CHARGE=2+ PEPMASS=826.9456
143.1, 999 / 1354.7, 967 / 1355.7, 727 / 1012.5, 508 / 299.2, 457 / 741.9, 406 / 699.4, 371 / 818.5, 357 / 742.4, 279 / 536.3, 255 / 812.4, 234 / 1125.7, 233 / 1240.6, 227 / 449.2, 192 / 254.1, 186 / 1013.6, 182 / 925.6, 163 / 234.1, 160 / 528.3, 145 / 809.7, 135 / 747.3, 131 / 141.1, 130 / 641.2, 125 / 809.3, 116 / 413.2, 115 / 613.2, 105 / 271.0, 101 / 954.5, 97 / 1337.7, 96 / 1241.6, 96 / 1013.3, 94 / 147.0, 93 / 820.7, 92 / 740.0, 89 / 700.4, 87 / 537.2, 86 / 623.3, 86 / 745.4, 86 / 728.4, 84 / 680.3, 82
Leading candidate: (cam)-LKNDISLLYSSGASK
Estimated confidence: 0.70
Close rivals: LK(cam)NDISLLYSSGASK (0.15)
The site of the modification is ambiguous.
Labelled peaks (best match):
y1: 147.0
y2: 234.1
y5: 449.2
y6: 536.3
y7: 699.4
y8: 812.4
y9: 925.6
y10: 1012.5
y11: 1125.7
y12: 1240.6
y13: 1354.7
y14^2+: 741.9
b2: 299.2
b3: 413.2
b4: 528.3
b5: 641.2
b6: 728.4
b8: 954.5
y13-NH3: 1337.7
b5-H2O: 623.3
a1: 143.1
y6 isotope: 537.2
y12 isotope: 1241.6
y13 isotope: 1355.7

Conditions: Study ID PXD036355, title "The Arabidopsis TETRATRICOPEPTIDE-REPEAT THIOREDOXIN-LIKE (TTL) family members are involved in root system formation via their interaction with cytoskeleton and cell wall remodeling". The sample analysed here came from Arabidopsis thaliana. Two-week-old seedlings expressing TTL3-GFP or free GFP; anti-GFP microbead immunoprecipitation, SDC elution, reduction/alkylation, SP3 digestion, C18 stage-tip desalting; 50 cm PepMap C18 nanoLC on Orbitrap Fusion with CID and HCD ion-trap MS/MS. Protease: trypsin. The instrument used was Orbitrap Fusion. MS2 resolution: low (0.5 m/z tolerance).